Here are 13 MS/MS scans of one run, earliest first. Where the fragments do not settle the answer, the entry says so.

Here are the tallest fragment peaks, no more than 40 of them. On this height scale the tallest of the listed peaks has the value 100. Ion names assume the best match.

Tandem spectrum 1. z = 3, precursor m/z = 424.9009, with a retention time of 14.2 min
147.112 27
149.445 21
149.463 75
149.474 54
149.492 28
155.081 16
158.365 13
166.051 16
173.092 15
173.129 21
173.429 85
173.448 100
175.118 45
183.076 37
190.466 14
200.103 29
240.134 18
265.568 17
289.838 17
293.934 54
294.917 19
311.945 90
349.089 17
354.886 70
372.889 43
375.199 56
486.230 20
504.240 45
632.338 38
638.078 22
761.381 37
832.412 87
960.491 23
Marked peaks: 175.118 y1 +R; 375.199 y3 +AE; 504.240 y4 +E; 632.338 y5 +K; 761.381 y6 +E; 832.412 y7 +A; 200.103 b2 +AQ; 486.230 y4-H2O; 183.076 b2-NH3
Possible peptides: {"AQIKAEKEAER": "secure, 99%"}
Theoretical neutral mass: 1271.6834 Da; Error: -2.0 ppm

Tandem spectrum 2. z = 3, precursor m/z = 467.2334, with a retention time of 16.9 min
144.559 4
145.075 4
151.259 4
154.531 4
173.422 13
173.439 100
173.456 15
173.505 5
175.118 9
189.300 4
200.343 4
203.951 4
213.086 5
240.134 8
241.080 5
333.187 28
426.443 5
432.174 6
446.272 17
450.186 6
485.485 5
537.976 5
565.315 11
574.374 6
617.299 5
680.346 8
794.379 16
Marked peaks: 175.118 y1 +R; 333.187 y3 +TG; 446.272 y4 +I; 574.374 y5 +K; 241.080 b2-H2O
Possible peptides: {"EEEKYM(ox)KITGR": "favoured, 75%"}

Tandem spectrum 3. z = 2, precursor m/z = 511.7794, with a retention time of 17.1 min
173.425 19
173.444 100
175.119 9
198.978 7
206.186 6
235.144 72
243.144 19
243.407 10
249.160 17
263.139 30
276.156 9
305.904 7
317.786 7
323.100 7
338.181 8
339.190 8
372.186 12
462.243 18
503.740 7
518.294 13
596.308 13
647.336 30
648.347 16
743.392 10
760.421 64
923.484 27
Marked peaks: 276.156 y2 +EK; 518.294 y4 +NK; 647.336 y5 +E; 760.421 y6 +L; 923.484 y7 +Y; 462.243 y7++; 263.139 b2 +VY; 743.392 y6-NH3; 235.144 a2; 243.144 internal-NK; 372.186 internal-ENK
Possible peptides: {"VYLENKEK": "probable, 95%"}
Theoretical neutral mass: 1021.5444 Da; Error: -0.2 ppm

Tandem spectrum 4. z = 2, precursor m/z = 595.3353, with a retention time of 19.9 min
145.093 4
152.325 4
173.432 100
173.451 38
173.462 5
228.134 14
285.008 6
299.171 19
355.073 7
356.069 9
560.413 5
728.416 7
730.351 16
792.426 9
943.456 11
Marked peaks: 792.426 y6; 228.134 b2 +LN; 299.171 b3 +A
Possible peptides: {"LNAVLEQM(ox)KK": "favoured, 80%"}

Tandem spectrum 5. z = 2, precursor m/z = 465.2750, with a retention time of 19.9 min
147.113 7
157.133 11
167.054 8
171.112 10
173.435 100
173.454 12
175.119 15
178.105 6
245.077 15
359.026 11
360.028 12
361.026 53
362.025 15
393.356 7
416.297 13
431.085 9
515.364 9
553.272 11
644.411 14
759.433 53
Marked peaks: 175.119 y1 +R; 416.297 y3 +LK; 515.364 y4 +V; 644.411 y5 +E; 759.433 y6 +D; 171.112 b2 +AV
Possible peptides: {"AVDEVLKR": "probable, 95%"}
Theoretical neutral mass: 928.5342 Da; Error: +1.4 ppm

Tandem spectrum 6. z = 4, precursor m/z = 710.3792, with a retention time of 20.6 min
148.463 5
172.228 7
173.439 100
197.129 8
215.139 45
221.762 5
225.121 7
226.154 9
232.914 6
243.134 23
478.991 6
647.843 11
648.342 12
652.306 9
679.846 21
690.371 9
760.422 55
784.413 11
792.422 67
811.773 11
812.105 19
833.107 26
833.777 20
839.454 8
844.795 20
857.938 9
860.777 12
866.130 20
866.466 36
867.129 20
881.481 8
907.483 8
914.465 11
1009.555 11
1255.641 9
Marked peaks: 652.306 y5; 679.846 y11++; 792.422 y13++ +PK; 833.107 y21+++; 866.130 y22+++ +V; 243.134 b2 +EL; 1255.641 b11; 647.843 y11-CH4SO++; 760.422 y13-CH4SO++; 225.121 b2-H2O; 881.481 b8-H2O; 1009.555 b9-H2O; 907.483 b16-NH3++; 215.139 a2; 648.342 y11-CH4SO++ iso1; 866.466 y22+++ iso1
Possible peptides: {"ELVSNRVTQVEPKPRPVQETQM(ox)TR": "uncertain, 60%"}

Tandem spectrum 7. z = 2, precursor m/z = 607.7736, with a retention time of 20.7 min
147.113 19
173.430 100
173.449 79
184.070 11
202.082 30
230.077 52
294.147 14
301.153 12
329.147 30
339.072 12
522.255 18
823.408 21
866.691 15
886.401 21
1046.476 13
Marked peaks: 147.113 y1 +K; 294.147 y2 +M(ox); 886.401 y7; 230.077 b2 +ND; 329.147 b3 +V; 522.255 y4-CH4SO; 202.082 a2; 301.153 a3
Possible peptides: {"NDVSNVYEM(ox)K": "favoured, 80%"}

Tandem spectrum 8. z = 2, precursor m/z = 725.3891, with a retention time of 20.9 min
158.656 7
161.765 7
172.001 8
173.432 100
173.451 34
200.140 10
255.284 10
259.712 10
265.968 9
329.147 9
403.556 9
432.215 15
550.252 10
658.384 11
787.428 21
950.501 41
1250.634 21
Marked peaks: 432.215 y4; 658.384 y6 +LI; 787.428 y7 +E; 950.501 y8 +Y; 1250.634 y11 +DGK; 200.140 b2 +AK
Possible peptides: {"AKDGKYELIAGER": "probable, 90%"}
Theoretical neutral mass: 1448.7623 Da; Error: +0.9 ppm

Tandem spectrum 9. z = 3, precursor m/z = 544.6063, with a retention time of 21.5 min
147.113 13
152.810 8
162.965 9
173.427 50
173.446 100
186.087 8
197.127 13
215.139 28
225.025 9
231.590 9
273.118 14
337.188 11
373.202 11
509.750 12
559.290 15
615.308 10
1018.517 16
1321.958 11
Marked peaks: 147.113 y1 +K; 373.202 y7++; 509.750 y10++ +SGE; 559.290 y11++ +V; 215.139 a2; 273.118 internal-SGQ
Possible peptides: {"ELSGQVSGEHGIGYAK": "probable, 90%"}
Theoretical neutral mass: 1630.7951 Da; Error: +1.2 ppm

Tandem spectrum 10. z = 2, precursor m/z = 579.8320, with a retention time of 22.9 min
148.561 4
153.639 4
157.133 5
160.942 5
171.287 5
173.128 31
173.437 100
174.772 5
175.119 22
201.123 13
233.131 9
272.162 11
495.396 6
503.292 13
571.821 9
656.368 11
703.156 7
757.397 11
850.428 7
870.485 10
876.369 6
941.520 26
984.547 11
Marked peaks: 175.119 y1 +R; 503.292 y4 +TLN; 201.123 b2 +SI; 272.162 b3 +A; 656.368 b6 +IRD; 984.547 b9 +TLN; 757.397 y6-NH3; 870.485 y7-NH3; 941.520 y8-NH3; 173.128 a2
Possible peptides: {"SIAIRDTLNR": "favoured, 80%"}

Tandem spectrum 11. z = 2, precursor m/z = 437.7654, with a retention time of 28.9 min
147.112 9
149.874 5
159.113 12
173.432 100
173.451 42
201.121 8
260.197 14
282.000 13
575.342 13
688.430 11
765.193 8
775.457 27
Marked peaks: 147.112 y1 +K; 260.197 y2 +L; 575.342 y5 +ESV; 688.430 y6 +I; 775.457 y7 +S; 159.113 a2
Possible peptides: {"VSIESVLK": "secure, 98%"}
Theoretical neutral mass: 873.5171 Da; Error: -1.0 ppm

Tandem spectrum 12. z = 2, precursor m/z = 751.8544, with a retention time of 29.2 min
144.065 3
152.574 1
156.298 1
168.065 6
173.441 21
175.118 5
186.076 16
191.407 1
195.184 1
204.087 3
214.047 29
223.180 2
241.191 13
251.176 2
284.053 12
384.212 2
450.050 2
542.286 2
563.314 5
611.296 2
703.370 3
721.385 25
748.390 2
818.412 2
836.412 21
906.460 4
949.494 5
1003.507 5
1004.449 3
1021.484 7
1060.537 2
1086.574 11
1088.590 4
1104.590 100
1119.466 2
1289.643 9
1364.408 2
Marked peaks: none made
Possible peptides: unknown

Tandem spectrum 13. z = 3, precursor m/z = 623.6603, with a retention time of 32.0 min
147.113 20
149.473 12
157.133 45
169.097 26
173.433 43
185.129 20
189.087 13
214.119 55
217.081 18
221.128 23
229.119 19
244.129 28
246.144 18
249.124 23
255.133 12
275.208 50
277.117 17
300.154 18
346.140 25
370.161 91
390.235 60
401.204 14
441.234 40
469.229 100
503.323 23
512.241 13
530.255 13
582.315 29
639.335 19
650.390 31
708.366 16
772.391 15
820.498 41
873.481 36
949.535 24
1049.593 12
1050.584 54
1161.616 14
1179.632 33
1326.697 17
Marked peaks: none made
Possible peptides: not identified

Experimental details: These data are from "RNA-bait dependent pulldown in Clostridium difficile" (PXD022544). Origin (species): Clostridioides difficile 630. RNA-binding proteins of Clostridium difficile strain 630 were captured from cell lysate with biotinylated bait RNAs on streptavidin beads and identified by mass spectrometry. Experimental condition: strain: 630; material: cell lysate; extract: RNA-bait pull-down eluate (streptavidin beads). Enzyme used for proteolysis: trypsin. Instrument used: Orbitrap Fusion. Fragmentation used: HCD.